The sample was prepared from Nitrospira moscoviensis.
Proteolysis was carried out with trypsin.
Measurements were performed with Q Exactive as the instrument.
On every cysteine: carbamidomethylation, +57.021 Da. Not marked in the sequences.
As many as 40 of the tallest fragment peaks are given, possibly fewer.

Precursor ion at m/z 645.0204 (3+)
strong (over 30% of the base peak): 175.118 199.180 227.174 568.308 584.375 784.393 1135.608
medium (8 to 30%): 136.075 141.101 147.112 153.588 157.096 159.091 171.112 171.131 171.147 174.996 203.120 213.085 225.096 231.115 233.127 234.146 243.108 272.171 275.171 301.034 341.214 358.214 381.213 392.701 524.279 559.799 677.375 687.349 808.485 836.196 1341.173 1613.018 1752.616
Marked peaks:
| m/z | ion |
|---|---|
| 147.11 | y1+ |
| 157.10 | int VG |
| 171.11 | int LG |
| 199.18 | a2+ |
| 203.12 | int MV-CO |
| 225.10 | int SH |
| 227.17 | b2+ |
| 231.12 | int MV |
| 243.11 | int GAN |
| 275.17 | y3+ |
| 358.21 | b3+ |
| 559.80 | y11-NH3++ |
| 568.31 | y11++ |
| 584.38 | y6+ |
| 1135.61 | y11+ |
Candidates, best first:
1. LIMVVGANPTESHPVLGAK | 0.90
Modifications: none | Chemical formula: C86H145N23O25S | Calculated monoisotopic mass: 1932.0503 Da | Backbone bonds with an ion: 6 of 18 | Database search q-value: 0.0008 | Source protein: Formate dehydrogenase, alpha subunit (fdsA, A0A0K2GHV6) | Position in protein: 380-398 | Protein's organism: Nitrospira moscoviensis